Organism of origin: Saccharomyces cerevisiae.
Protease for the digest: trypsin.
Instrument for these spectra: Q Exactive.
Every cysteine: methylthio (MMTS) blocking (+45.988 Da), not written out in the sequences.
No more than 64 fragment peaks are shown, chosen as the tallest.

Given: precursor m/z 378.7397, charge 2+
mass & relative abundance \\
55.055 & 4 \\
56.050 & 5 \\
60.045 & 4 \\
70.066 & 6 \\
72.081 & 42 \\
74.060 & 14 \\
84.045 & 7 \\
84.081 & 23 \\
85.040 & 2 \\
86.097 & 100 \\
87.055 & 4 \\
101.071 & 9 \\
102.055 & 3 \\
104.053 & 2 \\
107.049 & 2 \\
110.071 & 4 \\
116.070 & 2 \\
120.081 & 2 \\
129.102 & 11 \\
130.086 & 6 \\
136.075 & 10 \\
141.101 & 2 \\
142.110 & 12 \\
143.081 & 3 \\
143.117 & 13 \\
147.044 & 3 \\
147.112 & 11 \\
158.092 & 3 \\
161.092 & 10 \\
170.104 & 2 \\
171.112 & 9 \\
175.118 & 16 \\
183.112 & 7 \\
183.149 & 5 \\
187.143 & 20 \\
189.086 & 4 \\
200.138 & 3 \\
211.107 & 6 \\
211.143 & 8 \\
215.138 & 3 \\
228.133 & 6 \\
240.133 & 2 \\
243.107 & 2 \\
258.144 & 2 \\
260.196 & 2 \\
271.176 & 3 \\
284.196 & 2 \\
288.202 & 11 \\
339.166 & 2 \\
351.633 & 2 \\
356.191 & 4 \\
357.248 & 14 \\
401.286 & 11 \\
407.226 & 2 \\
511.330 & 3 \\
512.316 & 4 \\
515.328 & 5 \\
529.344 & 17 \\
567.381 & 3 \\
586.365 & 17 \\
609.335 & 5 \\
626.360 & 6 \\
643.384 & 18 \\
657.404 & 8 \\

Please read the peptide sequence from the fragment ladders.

The precursor appears at m/z 378.7397 with charge 2+; its neutral mass is 755.465 Da.

In the y series, reading runs from the C-terminus and begins at water plus a proton (19.018):
y1 175.118: +156.100 = R
y2 288.202: +113.084 = L/I
y3 401.286: +113.084 = L/I
y4 515.328: +114.042 = N
y5 586.365: +71.037 = A
y6 657.404: +71.039 = A
The gap from the last y ion to the whole peptide (MH+) is 99.07, which corresponds to V

b series read N-terminus first; origin at a proton (1.007):
b2 171.112: +170.105 = tentatively A + V, or G + L/I, order unknown
b4 356.191: +185.079 = tentatively A + N, or G + Q, order unknown
MH+ less water exceeds the last b ion by 382.27, corresponding to a stretch that the mass alone does not identify

Peptide match VAANLLR; calc. mass 755.465 Da. Caveat: nothing in these steps tells L from I.

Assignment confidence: near certain
Ion assignments:
| m/z | ion |
|---|---|
| 72.08 | immonium V |
| 86.10 | immonium L/I |
| 87.06 | immonium N |
| 143.08 | int AA |
| 143.12 | a2 |
| 158.09 | y1-NH3 |
| 171.11 | b2 |
| 175.12 | y1 |
| 200.14 | int NL-CO |
| 228.13 | int NL |
| 271.18 | y2-NH3 |
| 288.20 | y2 |
| 339.17 | b4-NH3 |
| 356.19 | b4 |
| 401.29 | y3 |
| 515.33 | y4 |
| 586.37 | y5 |
| 657.40 | y6 |